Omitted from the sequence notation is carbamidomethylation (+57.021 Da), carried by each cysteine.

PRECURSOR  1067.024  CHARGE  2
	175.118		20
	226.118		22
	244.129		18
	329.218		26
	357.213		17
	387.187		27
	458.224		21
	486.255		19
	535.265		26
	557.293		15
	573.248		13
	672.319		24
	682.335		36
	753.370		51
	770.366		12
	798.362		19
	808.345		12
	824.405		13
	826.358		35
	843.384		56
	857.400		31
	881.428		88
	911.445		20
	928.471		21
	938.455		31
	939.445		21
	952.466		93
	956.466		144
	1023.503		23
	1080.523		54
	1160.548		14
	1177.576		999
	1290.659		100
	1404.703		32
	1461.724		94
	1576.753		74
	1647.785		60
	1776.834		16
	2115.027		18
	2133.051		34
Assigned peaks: [(175.118, "y1"), (535.265, "y4"), (682.335, "y5"), (753.370, "y6"), (824.405, "y7"), (881.428, "y8"), (952.466, "y9"), (1023.503, "y10"), (1080.523, "y11"), (1177.576, "y12"), (1290.659, "y13"), (1404.703, "y14"), (1461.724, "y15"), (1576.753, "y16"), (1647.785, "y17"), (1776.834, "y18"), (244.129, "b3"), (357.213, "b4"), (486.255, "b5"), (557.293, "b6"), (672.319, "b7"), (843.384, "b9"), (956.466, "b10"), (1160.548, "y12-NH3"), (226.118, "b3-H2O"), (826.358, "b9-NH3"), (938.455, "b10-H2O"), (939.445, "b10-NH3"), (329.218, "a4"), (928.471, "a10"), (387.187, "internal SGLE")]
Rank 1: VSGLEADGNLPGAAGAAFCSIR
Assignment confidence: 99%
Mods: only the fixed ones | Monoisotopic mass: 2132.0321 Da | Matched intensity: 93% | Backbone bonds with an ion: 17 of 21 | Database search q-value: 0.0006

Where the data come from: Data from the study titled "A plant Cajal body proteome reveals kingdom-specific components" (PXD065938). Taxon: Nicotiana benthamiana. Experimental condition: material: leaf nuclear fractions and isolated Cajal bodies; extract: fluorescence-activated sorted nuclei and particles, crosslink reversed; method: label-free, Orbitrap Exploris 480, top20 HCD; pooled peak list. Protein cleavage by trypsin. Note that fragments of known charge are reported as if singly charged.